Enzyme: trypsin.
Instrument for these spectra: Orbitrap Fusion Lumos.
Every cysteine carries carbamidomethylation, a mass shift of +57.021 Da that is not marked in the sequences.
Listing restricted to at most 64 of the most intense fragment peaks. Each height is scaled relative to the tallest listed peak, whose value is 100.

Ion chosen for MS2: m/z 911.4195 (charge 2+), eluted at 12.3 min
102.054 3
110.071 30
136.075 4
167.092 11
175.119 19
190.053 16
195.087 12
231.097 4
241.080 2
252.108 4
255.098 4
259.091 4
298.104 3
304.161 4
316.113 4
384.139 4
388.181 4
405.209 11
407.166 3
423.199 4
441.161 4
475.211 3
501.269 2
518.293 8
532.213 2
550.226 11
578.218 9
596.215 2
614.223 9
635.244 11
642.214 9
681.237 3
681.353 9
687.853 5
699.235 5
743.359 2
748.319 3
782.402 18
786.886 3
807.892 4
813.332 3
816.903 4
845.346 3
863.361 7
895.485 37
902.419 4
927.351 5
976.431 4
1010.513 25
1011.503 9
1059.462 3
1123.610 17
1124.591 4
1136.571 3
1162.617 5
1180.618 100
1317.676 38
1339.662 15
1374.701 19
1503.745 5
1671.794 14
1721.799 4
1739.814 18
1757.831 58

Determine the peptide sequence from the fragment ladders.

From precursor m/z 911.4195 and charge 2+, the neutral mass comes to 1820.824 Da.

y ions in order from the C-terminus, measured from water plus a proton (19.018):
y1 175.119: +156.101 = R
y2 304.161: +129.042 = E
y3 405.209: +101.048 = T
y4 518.293: +113.084 = L/I
y5 681.353: +163.060 = Y
y6 782.402: +101.049 = T
y7 895.485: +113.083 = L/I
y8 1010.513: +115.028 = D
y10 1180.618: +170.105 = a gap that fits A + V, or G + L/I (order open)
y11 1317.676: +137.058 = H
y12 1374.701: +57.025 = G
y13 1503.745: +129.044 = E
Subtract the last y ion from the whole peptide (MH+): 318.09 = a gap, left open

The b series goes from the N-terminus, and its starting value is a proton (1.007):
b1 190.053: +189.046 = M(+15.99) with the terminal +42.01
b ion 642.214: +452.161 = a gap, left open
b ion 699.235: +57.021 = G
b ion 927.351: +228.116 = a gap that fits D + L/I, or E + V (order open)

Joining the ladders at b 190.053 and y 1503.745: 129.04 = E
Joining the ladders at b 699.235 and y 1010.513: 113.09 = L/I

We match the spectrum to [Acetyl]-M[Oxidation]EEGHGLDLTYITER, calculated mass 1820.825 Da. The steps do not tell L from I, so the letters chosen there are not shown by the ladders.

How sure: 0.99
Assigned peaks: 102.054 (imm E); 110.071 (imm H); 136.075 (imm Y); 167.092 (int GH-28); 175.119 (y1); 190.053 (b1); 195.087 (int GH); 231.097 (int TE); 241.080 (int EE-18); 252.108 (int GHG); 255.098 (b2-64); 259.091 (int EE); 298.104 (int EEG-18); 304.161 (y2); 316.113 (int EEG); 384.139 (b3-64); 388.181 (y3-17); 405.209 (y3); 423.199 (int HGLD); 441.161 (b4-64); 501.269 (y4-17); 518.293 (y4); 578.218 (b5-64); 614.223 (a5); 635.244 (b6-64); 642.214 (b5); 681.353 (y5); 687.853 (y12^2); 699.235 (b6); 782.402 (y6); 807.892 (y14-18^2); 816.903 (y14^2); 895.485 (y7); 902.419 (prec-18^2); 927.351 (b8); 976.431 (b9-64); 1010.513 (y8); 1162.617 (y10-18); 1180.618 (y10); 1317.676 (y11); 1374.701 (y12); 1503.745 (y13)